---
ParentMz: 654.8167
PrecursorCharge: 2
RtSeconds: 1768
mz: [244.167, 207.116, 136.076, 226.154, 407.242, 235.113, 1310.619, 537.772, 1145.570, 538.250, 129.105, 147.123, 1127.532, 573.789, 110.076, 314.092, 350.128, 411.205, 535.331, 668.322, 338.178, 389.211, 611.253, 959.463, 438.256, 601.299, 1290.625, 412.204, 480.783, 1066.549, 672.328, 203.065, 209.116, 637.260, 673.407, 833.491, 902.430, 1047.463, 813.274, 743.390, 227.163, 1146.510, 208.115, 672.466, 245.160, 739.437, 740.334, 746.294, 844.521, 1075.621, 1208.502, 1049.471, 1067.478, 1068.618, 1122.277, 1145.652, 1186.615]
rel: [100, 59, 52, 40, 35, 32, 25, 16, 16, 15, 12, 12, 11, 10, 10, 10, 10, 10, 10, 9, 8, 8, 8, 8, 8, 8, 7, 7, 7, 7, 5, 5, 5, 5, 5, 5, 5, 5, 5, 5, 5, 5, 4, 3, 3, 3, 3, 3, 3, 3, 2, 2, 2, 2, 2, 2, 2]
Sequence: YADDTAHKYPK, confident, 99%
Mods: none; Chemical formula: C59H85N15O19; Monoisotopic mass: 1307.6146 Da; Precursor mass error: +3.2 ppm; Intensity explained: 64%; Cleavages seen: 8 of 10; Source protein: Vitellogenin-1 (A0A1Z5LIL2); Protein's organism: Ornithodoros moubata; Measured neutral mass: 1307.619 Da; Stretches of unproven order: D4-T5, P10-K11
Annotated peaks:
| m/z | ion |
|---|---|
| 244.167 | y2 |
| 207.116 | a2 |
| 136.076 | immonium Y |
| 226.154 | y2-H2O |
| 407.242 | y3 |
| 235.113 | b2 |
| 537.772 | y9²⁺ |
| 1145.570 | y10 |
| 129.105 | y1-H2O |
| 1127.532 | y10-H2O |
| 350.128 | b3 |
| 535.331 | y4 |
| 959.463 | y8 |
| 438.256 | internal TAHK |
| 637.260 | b6 |
| 902.430 | b8 |
| 1047.463 | b9-H2O |
| 743.390 | y6 |

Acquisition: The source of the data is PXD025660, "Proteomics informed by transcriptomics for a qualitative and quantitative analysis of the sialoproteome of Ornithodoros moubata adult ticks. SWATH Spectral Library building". The analysed material came from Ornithodoros moubata. The sample: material: saliva; time: adult, newly moulted, 4 months old; treatment: pilocarpine-stimulated salivation. Enzyme: trypsin. MS/MS acquired on TripleTOF 6600.